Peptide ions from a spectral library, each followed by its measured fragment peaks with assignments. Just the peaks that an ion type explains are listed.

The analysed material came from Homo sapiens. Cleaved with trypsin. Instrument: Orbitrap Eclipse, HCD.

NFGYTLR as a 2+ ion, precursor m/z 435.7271
120.080	53	immonium F
136.075	24	immonium Y
175.118	34	y1
234.123	54	a2
262.119	9	b2
288.202	10	y2
389.251	22	y3
552.314	21	y4
609.335	100	y5
756.406	9	y6
Confidence: confident, 99%

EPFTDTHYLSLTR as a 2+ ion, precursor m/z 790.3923
120.080	23	immonium F
136.075	36	immonium Y
175.118	15	y1
199.106	8	a2
209.092	7	b2-18
239.114	6	int TH
476.282	17	y4
495.771	6	y8^2+
589.365	18	y5
603.816	6	y10^2+
725.871	7	y12^2+
726.370	8	y12^2+ 13C
752.432	34	y6
781.386	100	p-18^2+
810.339	8	b7-18
889.476	22	y7
990.532	23	y8
1105.556	18	y9
1206.608	15	y10
1353.668	10	y11
Confidence: confident, 99%